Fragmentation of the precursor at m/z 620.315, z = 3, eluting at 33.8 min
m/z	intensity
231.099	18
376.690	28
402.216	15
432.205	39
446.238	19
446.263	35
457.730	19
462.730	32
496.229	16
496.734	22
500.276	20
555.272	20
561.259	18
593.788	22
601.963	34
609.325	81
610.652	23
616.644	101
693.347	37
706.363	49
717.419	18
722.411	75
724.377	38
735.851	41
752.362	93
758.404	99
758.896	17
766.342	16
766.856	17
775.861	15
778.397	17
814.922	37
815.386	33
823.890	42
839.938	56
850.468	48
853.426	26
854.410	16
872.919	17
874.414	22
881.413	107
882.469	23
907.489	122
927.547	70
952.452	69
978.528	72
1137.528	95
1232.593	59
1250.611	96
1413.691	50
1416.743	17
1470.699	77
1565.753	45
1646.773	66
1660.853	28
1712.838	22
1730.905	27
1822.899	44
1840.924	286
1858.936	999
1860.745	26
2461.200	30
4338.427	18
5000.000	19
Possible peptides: {"ETLRDHEAGQLYGLEK": 0.99}
Modifications: none
Elemental formula: C80H127N23O28
Theoretical neutral mass: 1857.9221 Da
Matched intensity: 62%
Cleavages seen: 11 of 15
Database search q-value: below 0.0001
Order not fixed by the main ion series: E1-T2, L3-R4, D5-H6, L14-E15
Marked peaks: b2 231.099, b6++ 376.690, b7-H2O++ 432.205, y4 446.263, b9-H2O++ 496.229, b9-NH3++ 496.734, b4 500.276, y5 609.325, y6 722.411, a6 724.377, b13++ 735.851, b6 752.362, y14++ 814.922, y7 850.468, b7 881.413, y8 907.489, b8 952.452, y9 978.528, b10 1137.528, b11-H2O 1232.593, b11 1250.611, b12 1413.691, b13 1470.699, b14-H2O 1565.753, b15 1712.838, parent 1858.936

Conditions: Taxonomy: Adineta vaga. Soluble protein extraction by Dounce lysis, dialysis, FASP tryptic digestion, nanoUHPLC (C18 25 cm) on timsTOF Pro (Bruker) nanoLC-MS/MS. Experimental condition: material: whole animal soluble protein extract. The proteins were cleaved with trypsin. Tandem mass spectra were obtained on timsTOF Pro.